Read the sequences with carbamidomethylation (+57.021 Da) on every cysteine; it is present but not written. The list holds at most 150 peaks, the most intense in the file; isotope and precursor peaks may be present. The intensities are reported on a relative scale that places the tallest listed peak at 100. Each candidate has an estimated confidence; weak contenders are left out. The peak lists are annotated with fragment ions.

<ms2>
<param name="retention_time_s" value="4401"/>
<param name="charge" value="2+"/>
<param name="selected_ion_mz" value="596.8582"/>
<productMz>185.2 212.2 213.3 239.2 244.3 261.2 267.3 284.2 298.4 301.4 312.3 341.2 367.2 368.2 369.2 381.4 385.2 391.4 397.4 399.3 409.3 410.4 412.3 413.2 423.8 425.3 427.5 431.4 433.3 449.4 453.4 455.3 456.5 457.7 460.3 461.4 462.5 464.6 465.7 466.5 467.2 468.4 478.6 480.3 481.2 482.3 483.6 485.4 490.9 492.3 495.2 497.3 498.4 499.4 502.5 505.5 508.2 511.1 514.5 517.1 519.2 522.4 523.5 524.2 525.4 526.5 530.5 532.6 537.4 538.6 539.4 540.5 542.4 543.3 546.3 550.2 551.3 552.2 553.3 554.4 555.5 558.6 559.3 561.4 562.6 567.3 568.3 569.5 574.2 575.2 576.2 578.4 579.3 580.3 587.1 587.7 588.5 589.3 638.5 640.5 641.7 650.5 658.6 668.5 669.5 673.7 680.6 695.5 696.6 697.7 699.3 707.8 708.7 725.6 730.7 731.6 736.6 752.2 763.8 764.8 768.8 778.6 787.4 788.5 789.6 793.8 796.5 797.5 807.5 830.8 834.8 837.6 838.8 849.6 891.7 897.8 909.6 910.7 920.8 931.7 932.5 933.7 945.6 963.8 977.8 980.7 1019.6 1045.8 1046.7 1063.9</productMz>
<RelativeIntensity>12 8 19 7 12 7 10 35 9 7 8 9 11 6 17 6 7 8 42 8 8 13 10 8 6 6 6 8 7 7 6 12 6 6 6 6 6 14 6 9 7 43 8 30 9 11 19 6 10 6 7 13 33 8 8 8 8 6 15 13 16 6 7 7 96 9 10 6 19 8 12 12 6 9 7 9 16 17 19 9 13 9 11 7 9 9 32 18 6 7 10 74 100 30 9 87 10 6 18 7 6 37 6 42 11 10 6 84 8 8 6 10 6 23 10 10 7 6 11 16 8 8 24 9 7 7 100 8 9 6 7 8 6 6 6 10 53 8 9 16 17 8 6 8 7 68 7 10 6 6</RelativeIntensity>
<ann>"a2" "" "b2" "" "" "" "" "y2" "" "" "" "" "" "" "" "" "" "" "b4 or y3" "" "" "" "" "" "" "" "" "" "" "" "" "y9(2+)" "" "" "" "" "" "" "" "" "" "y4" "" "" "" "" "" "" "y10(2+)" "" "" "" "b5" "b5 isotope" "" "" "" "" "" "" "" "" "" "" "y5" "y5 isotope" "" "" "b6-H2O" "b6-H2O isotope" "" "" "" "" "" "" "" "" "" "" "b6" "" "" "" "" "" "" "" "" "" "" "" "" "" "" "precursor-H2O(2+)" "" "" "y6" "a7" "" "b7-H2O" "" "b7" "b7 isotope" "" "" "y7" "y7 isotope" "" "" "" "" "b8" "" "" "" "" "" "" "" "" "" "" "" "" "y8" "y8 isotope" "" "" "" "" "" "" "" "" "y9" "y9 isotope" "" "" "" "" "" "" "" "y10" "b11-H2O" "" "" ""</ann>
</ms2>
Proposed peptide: IVALTGIGALQH, 99%
Molecular formula: C54H93N15O15
Monoisotopic mass: 1191.6976 Da
Precursor mass error: +3.6 ppm
Share of listed intensity explained: 41%
Bond coverage: 8 of 11
Source protein: Alanine--tRNA ligase (alaS, Q1D084)
Location: 715-726
Organism: Myxococcus xanthus
Observed mass: 1191.702 Da
Peptide ends: one end was not made by the enzyme

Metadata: Organism of origin: Myxococcus xanthus DK 1622. Recorded for this sample: strain: DK1622; material: colony cells from interaction zone; medium: CTT agar (1.5%); pairing: wild type with wild type (non-boundary); genotype: wild type. The protease used was trypsin. The instrument was LTQ Orbitrap Velos, and the fragmentation method was CID. Expect fragment mass errors of up to 0.5 m/z.